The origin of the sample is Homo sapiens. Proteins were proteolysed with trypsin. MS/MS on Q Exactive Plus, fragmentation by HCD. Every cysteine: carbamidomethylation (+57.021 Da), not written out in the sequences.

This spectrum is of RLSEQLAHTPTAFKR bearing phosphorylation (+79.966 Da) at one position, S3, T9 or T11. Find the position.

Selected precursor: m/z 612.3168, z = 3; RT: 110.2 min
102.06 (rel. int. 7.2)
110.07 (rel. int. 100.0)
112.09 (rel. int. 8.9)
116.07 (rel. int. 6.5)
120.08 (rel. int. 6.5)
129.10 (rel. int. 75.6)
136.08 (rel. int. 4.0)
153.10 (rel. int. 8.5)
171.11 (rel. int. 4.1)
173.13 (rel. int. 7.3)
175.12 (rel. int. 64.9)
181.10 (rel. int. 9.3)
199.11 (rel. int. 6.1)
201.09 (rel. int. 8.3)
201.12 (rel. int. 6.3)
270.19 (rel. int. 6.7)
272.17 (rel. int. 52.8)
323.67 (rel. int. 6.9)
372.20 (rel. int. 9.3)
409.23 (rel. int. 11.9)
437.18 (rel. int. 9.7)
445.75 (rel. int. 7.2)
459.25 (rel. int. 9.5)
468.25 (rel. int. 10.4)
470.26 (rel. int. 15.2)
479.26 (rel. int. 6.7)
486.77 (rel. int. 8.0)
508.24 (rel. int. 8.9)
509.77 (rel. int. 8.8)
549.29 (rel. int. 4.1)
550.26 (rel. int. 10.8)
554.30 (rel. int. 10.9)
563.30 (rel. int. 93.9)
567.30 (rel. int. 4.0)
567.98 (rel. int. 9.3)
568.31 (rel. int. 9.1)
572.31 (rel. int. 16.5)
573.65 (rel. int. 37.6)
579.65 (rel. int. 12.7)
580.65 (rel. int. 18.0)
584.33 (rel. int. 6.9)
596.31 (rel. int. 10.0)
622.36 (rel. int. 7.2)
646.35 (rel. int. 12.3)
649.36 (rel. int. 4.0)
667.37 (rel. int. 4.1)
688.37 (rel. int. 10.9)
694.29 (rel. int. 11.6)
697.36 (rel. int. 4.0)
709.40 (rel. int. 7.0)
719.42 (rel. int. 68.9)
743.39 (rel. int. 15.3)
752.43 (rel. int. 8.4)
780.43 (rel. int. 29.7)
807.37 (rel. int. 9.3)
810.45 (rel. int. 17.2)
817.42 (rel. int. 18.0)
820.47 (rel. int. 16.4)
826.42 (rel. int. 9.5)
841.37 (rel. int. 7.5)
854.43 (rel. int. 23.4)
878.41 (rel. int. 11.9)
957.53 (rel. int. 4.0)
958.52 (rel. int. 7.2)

Evidence: b5 at 694.29, y7 at 820.47 and b7 at 878.41. Fits S3. Does not fit T9. The modification must be on S3, not on T11, to fit y6 at 719.42, y7 at 820.47 and b7 at 878.41. Result: site S3, RLS[+79.9663]EQLAHTPTAFKR.

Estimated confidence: 0.99
Ion assignments: 102.06: E immonium; 110.07: H immonium; 112.09: R-NH3 immonium; 120.08: F immonium; 171.11: internal TP-CO; 175.12: y1; 181.10: internal TP-H2O; 199.11: internal TP; 270.19: b2; 459.25: b8-H3PO4++; 468.25: b4-H3PO4; 470.26: y8-H2O++; 479.26: y8++; 508.24: b8++; 509.77: b9-H3PO4++; 579.65: prec-H3PO4+++; 596.31: b5-H3PO4; 622.36: y5; 694.29: b5; 709.40: b6-H3PO4; 719.42: y6; 780.43: b7-H3PO4; 807.37: b6; 820.47: y7; 878.41: b7; 957.53: y8